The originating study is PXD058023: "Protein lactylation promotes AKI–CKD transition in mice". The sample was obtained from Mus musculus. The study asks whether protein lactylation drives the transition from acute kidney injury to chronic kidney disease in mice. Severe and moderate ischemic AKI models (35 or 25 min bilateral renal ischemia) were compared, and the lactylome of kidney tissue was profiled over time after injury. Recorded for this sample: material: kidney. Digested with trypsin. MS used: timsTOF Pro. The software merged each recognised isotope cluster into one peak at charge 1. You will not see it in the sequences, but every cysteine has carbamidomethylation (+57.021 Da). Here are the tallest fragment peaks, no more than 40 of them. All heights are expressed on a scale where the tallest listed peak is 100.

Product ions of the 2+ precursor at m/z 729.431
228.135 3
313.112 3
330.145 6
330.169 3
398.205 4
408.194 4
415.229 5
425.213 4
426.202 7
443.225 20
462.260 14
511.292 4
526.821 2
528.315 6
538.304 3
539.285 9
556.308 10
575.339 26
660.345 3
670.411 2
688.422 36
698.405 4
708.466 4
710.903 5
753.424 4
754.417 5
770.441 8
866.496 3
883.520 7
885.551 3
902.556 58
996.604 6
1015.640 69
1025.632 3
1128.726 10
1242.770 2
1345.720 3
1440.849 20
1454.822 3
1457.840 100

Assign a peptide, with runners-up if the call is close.
1. GGTNIIK(+86.04)LIDTVK, probable, 90%

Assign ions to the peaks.
y4 462.26, y5 575.34, y6 688.42, y7 902.56, y8 1015.64, y9 1128.73, y10 1242.77, b4 330.15, b5 443.23, b6 556.31, b7 770.44, b8 883.52, b9 996.60, y6-H2O 670.41, b4-NH3 313.11, b5-H2O 425.21, b5-NH3 426.20, b6-H2O 538.30, b6-NH3 539.29, b7-NH3 753.42, b8-NH3 866.50, a5 415.23, a6 528.32, int(NI) 228.14, int(IDT) 330.17

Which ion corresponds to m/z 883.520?
mz=883.520; ion=b8; description=the first 8 residues (GGTNIIKL), charge 1+

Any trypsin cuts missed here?
No, none.